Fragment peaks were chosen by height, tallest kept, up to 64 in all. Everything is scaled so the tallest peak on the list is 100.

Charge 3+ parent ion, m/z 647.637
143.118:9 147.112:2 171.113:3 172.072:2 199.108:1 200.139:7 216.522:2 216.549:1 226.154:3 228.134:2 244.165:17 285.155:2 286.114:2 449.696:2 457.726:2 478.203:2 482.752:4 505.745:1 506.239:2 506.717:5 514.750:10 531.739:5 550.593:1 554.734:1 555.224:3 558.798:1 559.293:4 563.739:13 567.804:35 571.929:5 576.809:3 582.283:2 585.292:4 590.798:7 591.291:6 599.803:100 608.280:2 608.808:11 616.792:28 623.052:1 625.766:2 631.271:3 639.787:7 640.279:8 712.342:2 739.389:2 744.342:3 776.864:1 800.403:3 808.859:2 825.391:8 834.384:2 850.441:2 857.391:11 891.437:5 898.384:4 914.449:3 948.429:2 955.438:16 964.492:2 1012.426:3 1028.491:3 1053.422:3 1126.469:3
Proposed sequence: NIPEASGRSDQQAQM(ox)HR, probability 90%
Modifications: oxidation on M15; Formula: C76H125N29O29S; Calculated monoisotopic mass: 1939.8919 Da; Intensity explained: 12%; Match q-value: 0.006; Protein: Trinucleotide repeat-containing gene 6A protein (Tnrc6a, Q3UHK8); Residues: 1010-1026; Species: Mus musculus; Observed mass: 1939.889 Da; Order not fixed by the main ion series: N1-I2, A5-R17
Ion assignments:
143.118 9 n/a
147.112 2 n/a
171.113 3 n/a
172.072 2 n/a
199.108 1 n/a
200.139 7 a2
216.522 2 n/a
216.549 1 n/a
226.154 3 n/a
228.134 2 b2
244.165 17 n/a
285.155 2 n/a
286.114 2 n/a
449.696 2 n/a
457.726 2 n/a
478.203 2 n/a
482.752 4 n/a
505.745 1 n/a
506.239 2 n/a
506.717 5 y8-NH3^2+
514.750 10 n/a
531.739 5 n/a
550.593 1 n/a
554.734 1 n/a
555.224 3 n/a
558.798 1 n/a
559.293 4 n/a
563.739 13 n/a
567.804 35 n/a
571.929 5 y15^3+
576.809 3 n/a
582.283 2 n/a
585.292 4 n/a
590.798 7 n/a
591.291 6 n/a
599.803 100 n/a
608.280 2 n/a
608.808 11 n/a
616.792 28 n/a
623.052 1 n/a
625.766 2 n/a
631.271 3 n/a
639.787 7 n/a
640.279 8 n/a
712.342 2 y13-CH4SO^2+
739.389 2 n/a
744.342 3 y13^2+
776.864 1 y14-CH4SO^2+
800.403 3 n/a
808.859 2 y14^2+
825.391 8 y15-CH4SO^2+
834.384 2 n/a
850.441 2 n/a
857.391 11 y15^2+
891.437 5 n/a
898.384 4 n/a
914.449 3 n/a
948.429 2 n/a
955.438 16 n/a
964.492 2 n/a
1012.426 3 y8-NH3
1028.491 3 n/a
1053.422 3 n/a
1126.469 3 n/a

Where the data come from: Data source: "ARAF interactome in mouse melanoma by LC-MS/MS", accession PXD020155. Origin (species): Mus musculus. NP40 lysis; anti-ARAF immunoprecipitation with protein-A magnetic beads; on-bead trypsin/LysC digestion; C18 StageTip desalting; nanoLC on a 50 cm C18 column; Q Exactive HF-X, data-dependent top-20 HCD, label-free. Conditions of this sample: strain: NRAS-mutated mouse melanoma cells; material: cultured melanoma cells; medium: HAM F-12 with 10% fetal bovine serum; extract: anti-ARAF immunoprecipitation, on-bead tryptic digest. Digest: trypsin. Peptides were fragmented with HCD and the spectra were recorded on Q Exactive HF-X.